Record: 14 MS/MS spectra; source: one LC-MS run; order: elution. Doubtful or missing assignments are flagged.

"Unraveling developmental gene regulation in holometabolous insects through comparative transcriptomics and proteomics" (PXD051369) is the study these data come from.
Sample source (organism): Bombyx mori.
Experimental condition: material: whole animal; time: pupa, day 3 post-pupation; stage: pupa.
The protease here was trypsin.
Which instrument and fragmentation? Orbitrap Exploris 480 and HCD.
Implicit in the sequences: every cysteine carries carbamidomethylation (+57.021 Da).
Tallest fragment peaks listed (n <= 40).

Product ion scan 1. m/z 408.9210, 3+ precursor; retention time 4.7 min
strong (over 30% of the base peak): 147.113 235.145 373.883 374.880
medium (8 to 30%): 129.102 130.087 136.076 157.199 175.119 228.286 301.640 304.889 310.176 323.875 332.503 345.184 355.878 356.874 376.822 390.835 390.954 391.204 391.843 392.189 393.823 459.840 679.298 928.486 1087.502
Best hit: unassigned

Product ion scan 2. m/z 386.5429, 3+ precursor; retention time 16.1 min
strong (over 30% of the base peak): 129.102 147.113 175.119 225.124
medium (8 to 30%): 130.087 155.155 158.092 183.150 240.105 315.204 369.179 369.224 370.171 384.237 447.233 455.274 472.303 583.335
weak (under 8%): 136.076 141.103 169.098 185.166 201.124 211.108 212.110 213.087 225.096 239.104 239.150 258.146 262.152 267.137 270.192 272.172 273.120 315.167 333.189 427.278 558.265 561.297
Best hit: RLNAQQNASR (prob. 0.99)
Fragment assignments: y1-NH3 = 158.092 | y1 = 175.119 | y2 = 262.152 | b2 = 270.192 | int. NAS = 273.120 | y3 = 333.189 | b3 = 384.237 | a4 = 427.278 | y4 = 447.233 | b4 = 455.274 | y5-NH3 = 558.265 | b5 = 583.335

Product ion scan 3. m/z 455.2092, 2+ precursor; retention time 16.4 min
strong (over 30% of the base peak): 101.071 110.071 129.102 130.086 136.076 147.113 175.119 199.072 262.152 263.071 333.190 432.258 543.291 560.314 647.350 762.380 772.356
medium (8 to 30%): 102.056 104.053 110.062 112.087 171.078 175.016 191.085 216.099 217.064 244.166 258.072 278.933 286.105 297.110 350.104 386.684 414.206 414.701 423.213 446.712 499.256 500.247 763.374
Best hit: M(+15.99)DSQVASR (prob. 0.99)
Fragment assignments: imm(Q) = 101.071 | imm(M) = 104.053 | imm(R-NH3) = 112.087 | y1 = 175.119 | b2-CH4SO = 199.072 | int. SQ = 216.099 | y2 = 262.152 | b2 = 263.071 | b3-CH4SO = 286.105 | y3 = 333.190 | b3 = 350.104 | precursor-CH4SO++ = 423.213 | y4 = 432.258 | y5-NH3 = 543.291 | y5 = 560.314 | y6 = 647.350 | y7 = 762.380

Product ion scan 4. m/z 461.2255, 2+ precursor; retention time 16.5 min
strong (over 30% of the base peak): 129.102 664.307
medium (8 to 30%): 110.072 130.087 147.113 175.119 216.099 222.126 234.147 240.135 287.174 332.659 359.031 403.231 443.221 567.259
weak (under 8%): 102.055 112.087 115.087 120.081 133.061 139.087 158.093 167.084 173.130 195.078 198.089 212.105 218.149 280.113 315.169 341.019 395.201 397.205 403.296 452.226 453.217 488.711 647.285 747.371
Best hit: none found

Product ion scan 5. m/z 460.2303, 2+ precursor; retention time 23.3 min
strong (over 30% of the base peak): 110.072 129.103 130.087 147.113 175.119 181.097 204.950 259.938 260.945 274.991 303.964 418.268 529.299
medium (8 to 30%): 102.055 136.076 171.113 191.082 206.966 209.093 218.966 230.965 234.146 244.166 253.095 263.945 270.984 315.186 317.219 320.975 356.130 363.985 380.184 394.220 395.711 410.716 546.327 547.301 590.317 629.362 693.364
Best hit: EPM(+15.99)QTGIK (prob. 0.98)
Fragment assignments: a1 = 102.055 | y1-H2O = 129.103 | y1-NH3 = 130.087 | y1 = 147.113 | b2-H2O = 209.093 | y3 = 317.219 | b3-H2O = 356.130 | y7++ = 395.711 | y4 = 418.268 | y5-NH3 = 529.299 | y5 = 546.327 | y6-CH4SO = 629.362 | y6 = 693.364

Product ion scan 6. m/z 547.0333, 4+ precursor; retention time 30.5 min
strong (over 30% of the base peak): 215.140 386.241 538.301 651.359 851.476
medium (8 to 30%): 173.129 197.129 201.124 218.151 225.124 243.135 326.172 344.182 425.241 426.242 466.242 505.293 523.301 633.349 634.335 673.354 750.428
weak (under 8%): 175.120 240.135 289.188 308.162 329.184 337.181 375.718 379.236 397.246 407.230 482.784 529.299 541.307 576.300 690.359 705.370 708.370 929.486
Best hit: KPLSESSRPVQSSEPGPSTSK (prob. 0.60)
Fragment assignments: y7++ = 337.181 | b10++ = 541.307 | y6 = 576.300 | y7 = 673.354
Apparently also in the isolation window: EITVQHPAAK (2+, m/z 547.30): y2 = 218.151 | b2 = 243.135 | y3 = 289.188 | b3 = 344.182 | y4 = 386.241 | y5 = 523.301 | y6 = 651.359 | b6 = 708.370 | y7 = 750.428 | y8 = 851.476

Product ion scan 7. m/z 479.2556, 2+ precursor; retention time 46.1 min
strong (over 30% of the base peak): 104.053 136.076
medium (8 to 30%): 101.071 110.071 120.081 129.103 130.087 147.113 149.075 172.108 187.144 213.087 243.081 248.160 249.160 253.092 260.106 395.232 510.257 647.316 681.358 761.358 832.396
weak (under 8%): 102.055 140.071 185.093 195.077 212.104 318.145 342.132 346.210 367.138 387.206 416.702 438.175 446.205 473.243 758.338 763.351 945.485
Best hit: YISTFAQK (prob. 0.60)
Fragment assignments: imm(Q) = 101.071 | imm(F) = 120.081 | y1-H2O = 129.103 | y1-NH3 = 130.087 | imm(Y) = 136.076 | y1 = 147.113 | a2 = 249.160 | y3 = 346.210 | y6 = 681.358
Apparently also in the isolation window: MQETLANHDFTK (3+, m/z 478.89): y2 = 248.160 | b2 = 260.106 | y3 = 395.232 | y4 = 510.257 | y5 = 647.316 | y6 = 761.358 | y7 = 832.396 | y8 = 945.485

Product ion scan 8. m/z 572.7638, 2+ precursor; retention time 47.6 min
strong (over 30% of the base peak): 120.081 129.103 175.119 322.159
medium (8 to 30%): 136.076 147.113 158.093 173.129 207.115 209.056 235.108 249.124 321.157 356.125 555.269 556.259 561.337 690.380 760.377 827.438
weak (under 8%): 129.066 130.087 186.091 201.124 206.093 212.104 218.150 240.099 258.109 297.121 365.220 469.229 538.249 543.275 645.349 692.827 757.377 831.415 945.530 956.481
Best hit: no peptide assigned

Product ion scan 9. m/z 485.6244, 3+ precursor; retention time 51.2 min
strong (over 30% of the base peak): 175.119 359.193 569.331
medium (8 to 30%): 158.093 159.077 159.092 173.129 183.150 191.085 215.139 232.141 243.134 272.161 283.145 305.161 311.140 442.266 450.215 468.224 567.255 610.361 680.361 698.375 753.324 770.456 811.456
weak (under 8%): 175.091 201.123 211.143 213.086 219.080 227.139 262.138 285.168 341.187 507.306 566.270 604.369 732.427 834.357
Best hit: unknown
Several fragments fit a peptide of similar m/z: SALEPIPDK (2+, m/z 485.27): b2 = 159.077 | y2 = 262.138 | b3 = 272.161 | y3 = 359.193 | y5 = 569.331 | y6 = 698.375 | y7 = 811.456

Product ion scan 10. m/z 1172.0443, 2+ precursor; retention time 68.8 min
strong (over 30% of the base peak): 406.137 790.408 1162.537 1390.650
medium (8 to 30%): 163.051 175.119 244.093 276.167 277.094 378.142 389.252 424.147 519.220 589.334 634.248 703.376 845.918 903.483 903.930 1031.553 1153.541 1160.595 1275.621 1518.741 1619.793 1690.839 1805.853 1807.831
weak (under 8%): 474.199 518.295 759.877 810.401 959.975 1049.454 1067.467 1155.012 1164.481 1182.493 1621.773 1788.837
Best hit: no confident match

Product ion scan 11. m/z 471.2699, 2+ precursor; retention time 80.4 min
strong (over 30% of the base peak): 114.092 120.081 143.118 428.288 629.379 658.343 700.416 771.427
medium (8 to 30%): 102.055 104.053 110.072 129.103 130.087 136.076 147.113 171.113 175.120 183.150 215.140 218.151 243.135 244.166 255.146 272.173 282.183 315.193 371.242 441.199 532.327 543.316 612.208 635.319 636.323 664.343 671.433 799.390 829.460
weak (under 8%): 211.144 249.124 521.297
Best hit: GLLDDPLAK (prob. 0.98)
Fragment assignments: y1-H2O = 129.103 | y1-NH3 = 130.087 | a2 = 143.118 | y1 = 147.113 | b2 = 171.113 | y2 = 218.151 | int. PLA = 282.183 | y4 = 428.288 | int. LDDP = 441.199 | y5 = 543.316 | y6 = 658.343 | y7 = 771.427

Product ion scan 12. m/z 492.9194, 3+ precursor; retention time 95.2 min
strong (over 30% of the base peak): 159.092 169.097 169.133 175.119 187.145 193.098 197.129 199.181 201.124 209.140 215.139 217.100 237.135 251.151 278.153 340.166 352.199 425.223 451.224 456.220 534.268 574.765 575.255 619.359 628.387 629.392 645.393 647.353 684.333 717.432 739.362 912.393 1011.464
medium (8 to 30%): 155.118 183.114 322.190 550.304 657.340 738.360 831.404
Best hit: no peptide assigned

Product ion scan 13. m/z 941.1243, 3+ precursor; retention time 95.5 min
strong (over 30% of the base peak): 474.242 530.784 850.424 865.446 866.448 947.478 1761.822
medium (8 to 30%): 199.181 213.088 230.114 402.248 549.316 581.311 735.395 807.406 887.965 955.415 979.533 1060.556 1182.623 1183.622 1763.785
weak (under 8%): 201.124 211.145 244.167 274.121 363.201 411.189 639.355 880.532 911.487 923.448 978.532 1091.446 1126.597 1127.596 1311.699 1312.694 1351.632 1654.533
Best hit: not identified

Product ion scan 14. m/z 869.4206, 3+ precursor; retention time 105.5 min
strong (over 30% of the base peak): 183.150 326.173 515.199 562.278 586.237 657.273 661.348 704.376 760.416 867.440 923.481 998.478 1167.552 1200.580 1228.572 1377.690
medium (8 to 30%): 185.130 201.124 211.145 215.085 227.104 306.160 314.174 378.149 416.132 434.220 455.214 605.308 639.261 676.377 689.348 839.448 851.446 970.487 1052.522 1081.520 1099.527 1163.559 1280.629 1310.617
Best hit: none found